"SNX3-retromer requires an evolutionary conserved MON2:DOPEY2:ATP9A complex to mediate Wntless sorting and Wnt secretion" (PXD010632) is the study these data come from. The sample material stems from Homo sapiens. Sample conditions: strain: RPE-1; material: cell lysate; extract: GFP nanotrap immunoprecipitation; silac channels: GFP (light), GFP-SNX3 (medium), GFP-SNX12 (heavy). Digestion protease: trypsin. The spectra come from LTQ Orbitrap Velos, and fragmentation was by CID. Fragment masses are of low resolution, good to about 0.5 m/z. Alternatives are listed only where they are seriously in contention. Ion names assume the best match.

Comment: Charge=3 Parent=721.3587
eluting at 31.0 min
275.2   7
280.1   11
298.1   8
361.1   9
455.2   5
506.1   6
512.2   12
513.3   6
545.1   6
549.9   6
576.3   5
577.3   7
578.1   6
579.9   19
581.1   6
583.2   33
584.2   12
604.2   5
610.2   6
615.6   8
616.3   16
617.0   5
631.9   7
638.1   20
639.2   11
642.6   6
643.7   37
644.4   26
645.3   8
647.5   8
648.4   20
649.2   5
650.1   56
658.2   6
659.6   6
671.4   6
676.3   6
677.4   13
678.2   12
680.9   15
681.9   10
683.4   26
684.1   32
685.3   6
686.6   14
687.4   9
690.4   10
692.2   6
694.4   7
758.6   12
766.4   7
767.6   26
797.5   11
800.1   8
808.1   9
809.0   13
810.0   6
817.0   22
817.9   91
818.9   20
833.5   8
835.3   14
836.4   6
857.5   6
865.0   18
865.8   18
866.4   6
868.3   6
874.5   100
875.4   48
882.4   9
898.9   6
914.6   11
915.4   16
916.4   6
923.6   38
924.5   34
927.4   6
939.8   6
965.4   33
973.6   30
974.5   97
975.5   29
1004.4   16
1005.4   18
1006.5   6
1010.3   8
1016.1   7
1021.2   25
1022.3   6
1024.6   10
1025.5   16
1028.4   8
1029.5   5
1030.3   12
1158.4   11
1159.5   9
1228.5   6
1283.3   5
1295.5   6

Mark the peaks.
455.2,y4
583.2,y6
835.3,y8
1158.4,y10
579.9,y10(2+)
1295.5,y11
648.4,y11(2+)
767.6,y13(2+)
817.9,y14(2+)
874.5,y15(2+)
974.5,y17(2+)
650.1,y17(3+)
1025.5,y18(2+)
684.1,y18(3+)
809.0,y14-18(2+)
298.1,b3-18
817.0,b14-18(2+)
512.2,y5 or y13(3+)
584.2,y6 iso1
836.4,y8 iso1
1159.5,y10 iso1

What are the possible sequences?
{"LTTVLTTHHHWDHAGGNEK(+8)": "99%"}

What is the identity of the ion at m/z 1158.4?
The m/z 1158.4 peak is y10, meaning the last 10 residues (HWDHAGGNEK), charge 1+.